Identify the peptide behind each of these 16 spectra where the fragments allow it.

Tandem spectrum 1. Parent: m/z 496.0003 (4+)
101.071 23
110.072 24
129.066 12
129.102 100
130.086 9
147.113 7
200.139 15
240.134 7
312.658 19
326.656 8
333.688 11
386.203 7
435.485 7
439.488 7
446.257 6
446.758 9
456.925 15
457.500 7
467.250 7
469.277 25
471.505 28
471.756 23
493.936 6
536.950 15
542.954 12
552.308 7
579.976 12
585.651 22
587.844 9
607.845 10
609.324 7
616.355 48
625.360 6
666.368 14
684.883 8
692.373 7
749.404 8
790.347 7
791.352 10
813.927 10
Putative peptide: GAKEEHGGLIRS[Phospho]PRHEK
Est. probability: 99%
Fragment ions: a(2) 101.071, immonium H 110.072, b(2) 129.066, y(1)-H2O 129.102, y(1)-NH3 130.086, y(1) 147.113, internal AK 200.139, b(3)-NH3 240.134, b(6)++ 326.656, y(5)++ 333.688, b(4) 386.203, parent-H3PO4++++ 471.505, parent-H3PO4++++ isotope 471.756, y(10)-H3PO4++ 587.844, b(12)-H3PO4++ 609.324, y(11)-H3PO4++ 616.355, y(5) 666.368, y(12)-H3PO4++ 684.883, y(13)-H3PO4++ 749.404, y(14)-H3PO4++ 813.927

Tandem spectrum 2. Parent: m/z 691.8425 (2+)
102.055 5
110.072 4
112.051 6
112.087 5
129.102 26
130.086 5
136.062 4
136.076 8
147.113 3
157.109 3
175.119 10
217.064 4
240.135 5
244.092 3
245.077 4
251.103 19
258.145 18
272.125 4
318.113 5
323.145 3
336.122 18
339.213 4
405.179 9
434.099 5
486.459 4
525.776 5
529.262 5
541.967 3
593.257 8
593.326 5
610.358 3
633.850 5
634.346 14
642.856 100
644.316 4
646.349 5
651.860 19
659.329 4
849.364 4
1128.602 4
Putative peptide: unassigned

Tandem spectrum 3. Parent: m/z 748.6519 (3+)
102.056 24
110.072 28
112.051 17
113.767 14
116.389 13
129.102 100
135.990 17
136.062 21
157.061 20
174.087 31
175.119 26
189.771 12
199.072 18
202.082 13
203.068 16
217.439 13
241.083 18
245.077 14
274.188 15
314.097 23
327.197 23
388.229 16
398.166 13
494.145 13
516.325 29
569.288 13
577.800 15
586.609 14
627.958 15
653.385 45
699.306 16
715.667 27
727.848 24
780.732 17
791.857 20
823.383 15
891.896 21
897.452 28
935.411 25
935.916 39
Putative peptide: not identified

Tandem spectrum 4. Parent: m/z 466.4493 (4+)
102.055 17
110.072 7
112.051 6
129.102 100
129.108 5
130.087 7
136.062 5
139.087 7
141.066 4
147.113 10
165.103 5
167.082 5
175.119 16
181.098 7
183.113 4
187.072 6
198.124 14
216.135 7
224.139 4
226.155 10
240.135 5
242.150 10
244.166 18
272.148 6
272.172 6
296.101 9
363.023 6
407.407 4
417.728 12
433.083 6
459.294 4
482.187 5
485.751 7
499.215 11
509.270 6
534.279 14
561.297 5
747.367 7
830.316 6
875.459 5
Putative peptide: no peptide assigned

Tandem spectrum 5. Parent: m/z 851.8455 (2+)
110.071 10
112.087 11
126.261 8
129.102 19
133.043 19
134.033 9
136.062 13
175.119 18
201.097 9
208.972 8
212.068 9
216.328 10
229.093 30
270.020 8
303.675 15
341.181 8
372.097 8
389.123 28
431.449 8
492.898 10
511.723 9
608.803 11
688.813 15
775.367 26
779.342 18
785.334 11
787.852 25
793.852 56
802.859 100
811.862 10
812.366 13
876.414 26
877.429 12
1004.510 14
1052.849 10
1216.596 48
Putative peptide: unidentified

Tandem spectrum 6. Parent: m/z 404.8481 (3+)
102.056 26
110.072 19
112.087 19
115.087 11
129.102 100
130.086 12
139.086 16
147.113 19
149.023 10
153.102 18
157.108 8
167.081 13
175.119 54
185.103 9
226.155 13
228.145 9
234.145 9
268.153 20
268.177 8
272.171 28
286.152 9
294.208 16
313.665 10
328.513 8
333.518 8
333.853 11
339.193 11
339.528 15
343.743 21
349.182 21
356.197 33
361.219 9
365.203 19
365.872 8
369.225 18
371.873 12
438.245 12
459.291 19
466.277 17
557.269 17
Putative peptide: unidentified

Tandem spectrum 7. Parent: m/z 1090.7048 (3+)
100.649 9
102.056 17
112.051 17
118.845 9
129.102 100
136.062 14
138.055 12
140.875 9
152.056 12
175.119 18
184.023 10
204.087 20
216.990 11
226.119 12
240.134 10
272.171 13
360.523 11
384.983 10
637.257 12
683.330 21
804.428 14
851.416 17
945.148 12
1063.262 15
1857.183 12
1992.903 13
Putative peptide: not identified

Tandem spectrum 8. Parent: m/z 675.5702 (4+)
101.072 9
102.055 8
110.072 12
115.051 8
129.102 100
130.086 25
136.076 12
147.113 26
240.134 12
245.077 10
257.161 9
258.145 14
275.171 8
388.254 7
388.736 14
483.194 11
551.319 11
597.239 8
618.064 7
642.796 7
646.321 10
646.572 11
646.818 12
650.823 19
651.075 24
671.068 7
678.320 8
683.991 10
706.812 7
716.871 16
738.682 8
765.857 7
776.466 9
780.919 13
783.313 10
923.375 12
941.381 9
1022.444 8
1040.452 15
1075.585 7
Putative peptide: no peptide assigned

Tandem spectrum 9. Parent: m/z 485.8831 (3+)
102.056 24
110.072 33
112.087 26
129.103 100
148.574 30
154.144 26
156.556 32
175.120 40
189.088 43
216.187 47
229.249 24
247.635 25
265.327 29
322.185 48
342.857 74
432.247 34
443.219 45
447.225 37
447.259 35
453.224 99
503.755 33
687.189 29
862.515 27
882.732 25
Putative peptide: unassigned

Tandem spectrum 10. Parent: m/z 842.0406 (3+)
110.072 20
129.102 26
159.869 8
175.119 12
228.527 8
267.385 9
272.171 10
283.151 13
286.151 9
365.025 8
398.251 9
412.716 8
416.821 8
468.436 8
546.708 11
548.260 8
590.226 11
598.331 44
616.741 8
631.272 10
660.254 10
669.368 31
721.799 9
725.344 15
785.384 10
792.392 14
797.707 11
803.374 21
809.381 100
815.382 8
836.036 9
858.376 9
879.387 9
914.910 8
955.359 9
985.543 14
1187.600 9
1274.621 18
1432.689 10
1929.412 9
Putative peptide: RGSSSSS[Phospho]PEHSASSDSTKAPQTPR
Est. probability: 30%
Runners-up: RGS[Phospho]SSSSPEHSASSDSTKAPQTPR, probability 30%; RGSSSS[Phospho]SPEHSASSDSTKAPQTPR, probability 10%; RGSS[Phospho]SSSPEHSASSDSTKAPQTPR, probability 10%
Fragment ions under the best match: immonium H 110.072, y(1) 175.119, y(2) 272.171, b(3)-H2O 283.151, b(10)++ 546.708, b(11)++ 590.226, y(5) 598.331, b(12)-H2O++ 616.741, b(13)-H2O++ 660.254, y(6) 669.368, y(15)++ 785.384, parent-H3PO4+++ 809.381, parent-H2O+++ 836.036, b(18)-H3PO4++ 879.387, b(19)-H3PO4++ 914.910, b(9) 955.359, y(9) 985.543, y(11) 1187.600

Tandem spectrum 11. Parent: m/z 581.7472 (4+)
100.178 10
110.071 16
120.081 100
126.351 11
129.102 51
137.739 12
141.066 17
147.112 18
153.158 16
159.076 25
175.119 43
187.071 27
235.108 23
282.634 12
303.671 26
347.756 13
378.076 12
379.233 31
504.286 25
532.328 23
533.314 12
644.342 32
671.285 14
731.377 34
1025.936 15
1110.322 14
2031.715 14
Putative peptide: no confident match

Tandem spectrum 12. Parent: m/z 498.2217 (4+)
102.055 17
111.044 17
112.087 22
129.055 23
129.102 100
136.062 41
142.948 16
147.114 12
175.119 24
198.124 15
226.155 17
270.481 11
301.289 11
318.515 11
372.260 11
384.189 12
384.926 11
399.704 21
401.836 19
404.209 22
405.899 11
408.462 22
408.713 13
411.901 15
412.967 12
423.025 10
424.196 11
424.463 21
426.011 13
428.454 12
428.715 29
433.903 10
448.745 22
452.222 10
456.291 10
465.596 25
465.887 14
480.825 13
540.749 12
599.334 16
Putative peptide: no confident match

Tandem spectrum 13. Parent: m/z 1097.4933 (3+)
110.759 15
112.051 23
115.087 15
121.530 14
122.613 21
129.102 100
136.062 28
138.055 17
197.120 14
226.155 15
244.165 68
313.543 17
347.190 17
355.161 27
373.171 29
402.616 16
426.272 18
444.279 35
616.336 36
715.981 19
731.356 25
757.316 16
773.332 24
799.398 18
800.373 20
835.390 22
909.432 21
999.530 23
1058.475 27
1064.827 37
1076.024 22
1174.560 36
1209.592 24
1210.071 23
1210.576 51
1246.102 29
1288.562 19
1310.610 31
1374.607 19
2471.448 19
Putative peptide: no confident match

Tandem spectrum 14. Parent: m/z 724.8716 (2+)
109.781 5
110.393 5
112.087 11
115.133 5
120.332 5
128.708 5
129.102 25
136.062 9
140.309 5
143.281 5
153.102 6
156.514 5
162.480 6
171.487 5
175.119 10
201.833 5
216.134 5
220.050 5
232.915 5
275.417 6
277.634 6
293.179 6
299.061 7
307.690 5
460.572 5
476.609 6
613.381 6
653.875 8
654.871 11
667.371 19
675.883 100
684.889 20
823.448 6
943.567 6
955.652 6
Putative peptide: unknown

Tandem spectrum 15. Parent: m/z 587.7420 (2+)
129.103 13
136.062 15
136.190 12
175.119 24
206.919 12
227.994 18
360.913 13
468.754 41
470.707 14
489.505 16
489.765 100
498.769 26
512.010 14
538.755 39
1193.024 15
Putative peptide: not identified

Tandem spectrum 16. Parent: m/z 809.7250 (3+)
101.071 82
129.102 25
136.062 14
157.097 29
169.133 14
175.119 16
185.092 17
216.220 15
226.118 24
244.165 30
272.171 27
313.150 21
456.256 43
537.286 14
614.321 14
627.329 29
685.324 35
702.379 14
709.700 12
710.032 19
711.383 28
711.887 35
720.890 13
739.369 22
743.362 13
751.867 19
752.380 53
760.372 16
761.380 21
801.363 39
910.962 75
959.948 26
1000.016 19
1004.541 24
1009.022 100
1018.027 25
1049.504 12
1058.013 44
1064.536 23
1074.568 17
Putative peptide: unidentified

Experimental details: The analysed material came from Homo sapiens. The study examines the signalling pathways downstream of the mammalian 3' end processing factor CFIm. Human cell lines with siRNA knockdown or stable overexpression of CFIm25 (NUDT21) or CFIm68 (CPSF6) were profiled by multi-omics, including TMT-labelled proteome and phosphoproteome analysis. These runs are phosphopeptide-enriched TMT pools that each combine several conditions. Acquired on Q Exactive HF.